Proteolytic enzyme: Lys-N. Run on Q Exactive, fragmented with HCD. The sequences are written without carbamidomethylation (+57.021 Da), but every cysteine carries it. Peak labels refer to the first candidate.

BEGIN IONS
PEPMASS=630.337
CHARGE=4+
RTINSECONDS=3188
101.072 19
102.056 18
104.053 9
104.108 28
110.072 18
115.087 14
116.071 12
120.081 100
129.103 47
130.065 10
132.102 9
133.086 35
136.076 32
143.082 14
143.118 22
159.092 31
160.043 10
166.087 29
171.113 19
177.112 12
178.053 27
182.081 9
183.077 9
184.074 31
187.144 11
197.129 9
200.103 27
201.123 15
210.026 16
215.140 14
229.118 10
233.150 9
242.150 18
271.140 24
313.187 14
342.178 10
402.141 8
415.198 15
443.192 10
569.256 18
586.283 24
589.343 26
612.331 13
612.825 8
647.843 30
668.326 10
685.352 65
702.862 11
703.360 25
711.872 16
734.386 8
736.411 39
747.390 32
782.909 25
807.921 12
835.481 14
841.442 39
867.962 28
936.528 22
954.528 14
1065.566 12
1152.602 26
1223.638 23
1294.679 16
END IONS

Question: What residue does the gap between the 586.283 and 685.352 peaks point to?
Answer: A difference of 99.069 is observed; it matches valine (V), residue mass 99.068.

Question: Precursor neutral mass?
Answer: It comes to 2517.319 Da, via (m/z − 1.00728) × 4.

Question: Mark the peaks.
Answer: y5+ (589.34), y6+ (736.41), y7+ (835.48), y8+ (936.53), y9+ (1065.57), y10+ (1152.60), y11+ (1223.64), y12+ (1294.68), y12++ (647.84), y13++ (711.87), y14++ (747.39), y15++ (782.91), y17++ (867.96), b5+ (586.28), b6+ (685.35), b8+ (841.44), b9+ (954.53), y1-H2O+ (129.10), y2-NH3++ (116.07), y13-H2O++ (702.86), y13-NH3++ (703.36), b5-NH3+ (569.26), b6-NH3+ (668.33), internal-AA-CO (115.09), internal-AA (143.08), internal-GL-CO (143.12), internal-GL (171.11), internal-AQ (200.10), internal-TV (201.12), internal-VE (229.12), internal-GLA (242.15), internal-AAQ (271.14), internal-NVV (313.19), internal-AAQA (342.18), Q immonium (101.07), E immonium (102.06), F immonium (120.08)

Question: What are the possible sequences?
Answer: KDVENVVGLAAQAASETVFGQRTK
Conf.: confident

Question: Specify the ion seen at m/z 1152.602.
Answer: The identity of the m/z 1152.602 peak is y10+: the last 10 residues (SETVFGQRTK), charge 1+.